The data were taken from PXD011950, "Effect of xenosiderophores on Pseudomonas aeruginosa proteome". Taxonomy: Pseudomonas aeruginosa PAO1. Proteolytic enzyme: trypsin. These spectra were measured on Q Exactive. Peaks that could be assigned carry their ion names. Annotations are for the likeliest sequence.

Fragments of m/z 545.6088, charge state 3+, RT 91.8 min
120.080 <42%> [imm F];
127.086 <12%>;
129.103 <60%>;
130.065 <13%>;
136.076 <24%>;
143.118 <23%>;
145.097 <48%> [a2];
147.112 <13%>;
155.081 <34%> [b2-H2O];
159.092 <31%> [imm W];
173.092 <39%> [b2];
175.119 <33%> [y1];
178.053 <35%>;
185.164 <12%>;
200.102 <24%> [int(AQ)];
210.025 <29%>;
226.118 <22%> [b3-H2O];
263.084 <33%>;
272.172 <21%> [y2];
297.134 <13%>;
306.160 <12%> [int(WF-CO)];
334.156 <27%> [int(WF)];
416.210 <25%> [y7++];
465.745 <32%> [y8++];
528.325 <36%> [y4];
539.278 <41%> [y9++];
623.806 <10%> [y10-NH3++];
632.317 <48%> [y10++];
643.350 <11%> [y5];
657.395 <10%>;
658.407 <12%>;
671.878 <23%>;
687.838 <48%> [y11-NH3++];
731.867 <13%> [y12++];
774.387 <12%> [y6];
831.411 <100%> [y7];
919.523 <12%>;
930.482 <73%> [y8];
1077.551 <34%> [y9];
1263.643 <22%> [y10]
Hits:
1. ATAQWFVGMDKQPR (confidence 99%)
PTMs: none
Formula: C73H111N21O20S
Theoretical neutral mass: 1633.8035 Da
Mass error: +0.7 ppm
Bonds covered: 10 of 13
Species: Pseudomonas aeruginosa
Order not fixed by the main ion series: A1-T2, A3-Q4, K11-Q12